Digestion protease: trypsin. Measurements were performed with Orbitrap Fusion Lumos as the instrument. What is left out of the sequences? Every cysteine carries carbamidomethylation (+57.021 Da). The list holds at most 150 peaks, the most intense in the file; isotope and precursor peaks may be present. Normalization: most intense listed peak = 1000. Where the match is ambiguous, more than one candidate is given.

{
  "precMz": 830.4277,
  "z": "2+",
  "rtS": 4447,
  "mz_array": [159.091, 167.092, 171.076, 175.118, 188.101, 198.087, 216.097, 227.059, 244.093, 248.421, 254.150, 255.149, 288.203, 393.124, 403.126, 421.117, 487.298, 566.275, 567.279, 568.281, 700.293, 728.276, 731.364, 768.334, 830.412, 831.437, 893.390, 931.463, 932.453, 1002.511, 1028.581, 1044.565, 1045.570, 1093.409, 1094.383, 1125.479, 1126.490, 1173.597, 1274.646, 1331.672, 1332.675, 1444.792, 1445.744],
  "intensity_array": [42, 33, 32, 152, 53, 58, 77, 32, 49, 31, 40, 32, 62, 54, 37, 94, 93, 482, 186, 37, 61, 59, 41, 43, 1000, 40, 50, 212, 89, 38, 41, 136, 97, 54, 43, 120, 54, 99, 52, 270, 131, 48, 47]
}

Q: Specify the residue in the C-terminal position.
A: R (arginine).

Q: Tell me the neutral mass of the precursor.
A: It comes to 1658.841 Da, via (m/z − 1.00728) × 2.

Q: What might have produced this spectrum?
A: NTLGTEITVEDQLAR (very high, 99%)

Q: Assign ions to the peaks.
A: y1 = 175.118; a2 = 188.101; b2-H2O = 198.087; b2 = 216.097; y4 = 487.298; y6 = 731.364; y9 = 1044.565; y9+i = 1045.570; y10 = 1173.597; y11 = 1274.646; y12 = 1331.672; y12+i = 1332.675

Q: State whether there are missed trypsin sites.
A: No site was missed.

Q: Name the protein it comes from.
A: Non-selective voltage-gated ion channel VDAC1 (VDAC1, P21796), residues 79 to 93.

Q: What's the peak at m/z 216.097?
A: At m/z 216.097 the ion is b2, which denotes the first 2 residues (NT), charge 1+.

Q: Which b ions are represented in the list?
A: b2.